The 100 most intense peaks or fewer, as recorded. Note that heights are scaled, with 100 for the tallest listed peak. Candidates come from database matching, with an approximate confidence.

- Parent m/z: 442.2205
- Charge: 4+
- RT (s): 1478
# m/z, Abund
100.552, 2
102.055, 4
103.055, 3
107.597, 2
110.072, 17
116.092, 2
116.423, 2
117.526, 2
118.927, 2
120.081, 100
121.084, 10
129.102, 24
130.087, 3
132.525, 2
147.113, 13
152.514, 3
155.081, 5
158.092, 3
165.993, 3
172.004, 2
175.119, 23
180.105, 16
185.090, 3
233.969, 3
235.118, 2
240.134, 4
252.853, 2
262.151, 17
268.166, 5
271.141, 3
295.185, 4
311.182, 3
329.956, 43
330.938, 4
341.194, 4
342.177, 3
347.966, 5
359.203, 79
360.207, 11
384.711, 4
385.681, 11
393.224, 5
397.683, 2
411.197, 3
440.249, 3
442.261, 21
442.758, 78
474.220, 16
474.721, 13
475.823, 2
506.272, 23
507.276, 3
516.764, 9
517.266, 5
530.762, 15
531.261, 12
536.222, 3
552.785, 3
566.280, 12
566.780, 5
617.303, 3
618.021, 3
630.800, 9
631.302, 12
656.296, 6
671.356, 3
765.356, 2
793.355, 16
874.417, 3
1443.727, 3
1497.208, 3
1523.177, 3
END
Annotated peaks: E immonium at 102.06, H immonium at 110.07, F immonium at 120.08, F immonium isotope at 121.08, PG internal at 155.08, y1-17 at 158.09, y1 at 175.12, y3^2+ at 180.11, PS internal at 185.09, HP internal at 235.12, b2-18 at 240.13, y2 at 262.15, PGI internal at 268.17, y3-18 at 341.19, y3-17 at 342.18, y3 at 359.20, y3 isotope at 360.21, b9^2+ at 474.22, b9^2+ isotope at 474.72, y4 at 506.27, y4 isotope at 507.28, b10^2+ at 530.76, b10^2+ isotope at 531.26, b11^2+ at 566.28, b11^2+ isotope at 566.78, y5-18 at 617.30, b12^2+ at 630.80, b12^2+ isotope at 631.30, b6 at 656.30, b7 at 793.36
Likeliest peptide: KESSSHHPGIAEFPSR
Match probability: 0.99
Modified residues: none
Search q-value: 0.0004
From protein: Fibrinogen alpha chain (FGA, P02671)
Protein positions: 558-573
Precursor neutral mass: 1764.853 Da
Cleavage: one end was not made by the enzyme

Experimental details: organism=Homo sapiens. The sample: material: cerebrospinal fluid. The protease used was trypsin. The spectra were recorded on Q Exactive HF.